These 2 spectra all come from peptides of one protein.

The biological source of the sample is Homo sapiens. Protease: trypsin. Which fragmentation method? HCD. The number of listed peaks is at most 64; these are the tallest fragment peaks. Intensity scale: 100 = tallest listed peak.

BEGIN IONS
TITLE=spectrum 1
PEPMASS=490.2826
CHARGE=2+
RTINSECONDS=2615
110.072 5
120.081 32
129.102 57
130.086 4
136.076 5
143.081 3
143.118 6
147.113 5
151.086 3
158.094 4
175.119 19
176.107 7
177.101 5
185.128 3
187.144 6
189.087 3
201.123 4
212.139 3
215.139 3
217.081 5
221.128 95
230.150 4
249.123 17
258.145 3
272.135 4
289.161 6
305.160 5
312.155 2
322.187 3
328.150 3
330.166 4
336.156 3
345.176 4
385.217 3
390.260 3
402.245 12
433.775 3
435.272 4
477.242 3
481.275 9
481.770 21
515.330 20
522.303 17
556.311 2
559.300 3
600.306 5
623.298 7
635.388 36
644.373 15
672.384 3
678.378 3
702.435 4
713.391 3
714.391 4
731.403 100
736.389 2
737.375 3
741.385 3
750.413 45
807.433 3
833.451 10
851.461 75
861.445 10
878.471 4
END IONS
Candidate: KTDLSIFR, 99%
Labelled peaks: 175.119 y1; 322.187 y2; 435.272 y3; 522.303 y4; 635.388 y5; 750.413 y6; 851.461 y7; 230.150 b2; 345.176 b3; 158.094 y1-NH3; 305.160 y2-NH3; 833.451 y7-H2O; 212.139 b2-H2O; 328.150 b3-NH3; 481.275 prec-H2O++; 481.770 prec-NH3++; 312.155 int(TDL-H2O); 330.166 int(TDL); 120.081 imm(F)

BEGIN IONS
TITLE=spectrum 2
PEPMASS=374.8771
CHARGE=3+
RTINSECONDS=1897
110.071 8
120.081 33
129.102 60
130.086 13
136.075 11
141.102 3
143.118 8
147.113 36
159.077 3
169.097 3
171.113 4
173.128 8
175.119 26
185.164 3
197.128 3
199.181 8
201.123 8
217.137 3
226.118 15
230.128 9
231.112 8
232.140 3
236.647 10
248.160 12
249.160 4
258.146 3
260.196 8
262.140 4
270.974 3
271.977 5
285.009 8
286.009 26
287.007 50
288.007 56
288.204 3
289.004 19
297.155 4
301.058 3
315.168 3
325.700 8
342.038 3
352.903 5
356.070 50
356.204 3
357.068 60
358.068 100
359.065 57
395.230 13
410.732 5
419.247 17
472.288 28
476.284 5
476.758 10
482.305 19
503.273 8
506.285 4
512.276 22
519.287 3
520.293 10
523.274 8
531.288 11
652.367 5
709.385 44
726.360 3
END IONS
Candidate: VADKGGSIFTK, 99%
Labelled peaks: 147.113 y1; 248.160 y2; 395.230 y3; 652.367 y6; 709.385 y7; 419.247 y8++; 476.758 y9++; 512.276 y10++; 171.113 b2; 129.102 y1-H2O; 130.086 y1-NH3; 410.732 y8-NH3++; 503.273 y10-H2O++; 143.118 a2; 258.146 a3; 315.168 int(ADK); 120.081 imm(F)

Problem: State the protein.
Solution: Abnormal spindle-like microcephaly-associated protein (ASPM, Q8IZT6).